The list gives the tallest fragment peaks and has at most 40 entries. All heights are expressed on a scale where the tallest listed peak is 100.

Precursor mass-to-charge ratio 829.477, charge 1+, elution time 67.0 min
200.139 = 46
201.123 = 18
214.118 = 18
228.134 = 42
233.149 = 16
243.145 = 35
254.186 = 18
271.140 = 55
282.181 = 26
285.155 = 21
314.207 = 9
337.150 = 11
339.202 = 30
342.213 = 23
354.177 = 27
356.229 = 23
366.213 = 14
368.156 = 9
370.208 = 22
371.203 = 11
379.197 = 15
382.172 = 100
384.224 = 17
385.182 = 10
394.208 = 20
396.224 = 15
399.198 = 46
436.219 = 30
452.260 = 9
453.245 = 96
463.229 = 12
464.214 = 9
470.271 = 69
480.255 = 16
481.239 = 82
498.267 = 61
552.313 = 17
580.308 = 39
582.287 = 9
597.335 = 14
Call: NLGGGVVTI
Chance of being right: 70%
Next best: VQGVNVTI, 25%
Another sequence also explains some of the peaks.
Fragment annotation (best match):
- a2, 200.139
- int. VT, 201.123
- int. GGV, 214.118
- b2, 228.134
- y2, 233.149
- int. GGGV, 271.140
- b3, 285.155
- y3-H2O, 314.207
- a5, 371.203
- b5-NH3, 382.172
- b5, 399.198
- a6, 470.271
- b6-H2O, 480.255
- b6-NH3, 481.239
- b6, 498.267
- b7-NH3, 580.308
- b7, 597.335

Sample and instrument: The sample was prepared from Homo sapiens. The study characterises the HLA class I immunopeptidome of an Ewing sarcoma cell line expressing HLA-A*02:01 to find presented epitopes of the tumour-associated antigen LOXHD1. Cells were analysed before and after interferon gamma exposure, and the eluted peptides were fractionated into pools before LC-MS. Sample conditions: run type: fraction series; strain: SK-N-MC expressing HLA-A*02:01; material: cells; health: Ewing sarcoma; treatment: untreated; extract: HLA class I peptides (bb7.2 immunoprecipitation); fraction: 10. Enzyme field: none; sample not digested. The data come from Orbitrap Fusion.